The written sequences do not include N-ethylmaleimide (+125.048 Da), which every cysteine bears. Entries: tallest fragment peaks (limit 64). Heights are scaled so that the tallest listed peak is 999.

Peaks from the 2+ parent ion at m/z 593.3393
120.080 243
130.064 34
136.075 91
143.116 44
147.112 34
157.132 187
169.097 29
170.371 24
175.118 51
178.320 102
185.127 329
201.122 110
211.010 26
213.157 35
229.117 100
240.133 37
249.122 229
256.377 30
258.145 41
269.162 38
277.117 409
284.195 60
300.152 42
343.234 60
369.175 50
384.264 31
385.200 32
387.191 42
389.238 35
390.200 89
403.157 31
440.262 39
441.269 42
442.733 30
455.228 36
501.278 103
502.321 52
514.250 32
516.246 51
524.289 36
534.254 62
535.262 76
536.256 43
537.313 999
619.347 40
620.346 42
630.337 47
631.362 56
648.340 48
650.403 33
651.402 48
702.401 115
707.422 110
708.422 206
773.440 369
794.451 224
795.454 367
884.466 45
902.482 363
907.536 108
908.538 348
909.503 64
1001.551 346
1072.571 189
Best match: IAVEAAELLEK
Probability correct: 99%
Modifications: none | Monoisotopic mass: 1184.6653 Da | Explained intensity: 35% | Bond coverage: 9 of 10 | Precursor neutral mass: 1184.664 Da | Cleavage: one end was not made by the enzyme | Stretches of unproven order: L9-E10
Matched peaks:
773.440  y7
902.482  y8
1001.551  y9
185.127  b2
1072.571  y10
157.132  a2
702.401  y6
201.122  internal VE-CO
501.278  y9^2
229.117  internal VE
284.195  b3
631.362  y5
502.321  y4
884.466  y8-H2O
300.152  internal AVE
258.145  y2-H2O
389.238  y3
147.112  y1
442.733  y8-H2O^2

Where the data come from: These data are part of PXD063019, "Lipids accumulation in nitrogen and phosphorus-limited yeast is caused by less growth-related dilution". Species in the dataset: Yarrowia lipolytica and Rhodotorula toruloides. Experimental condition: strain: IFO0880; material: cells; method: label-free data-dependent acquisition, Orbitrap Fusion Lumos. Cleavage enzyme: trypsin. The data were collected using HCD fragmentation.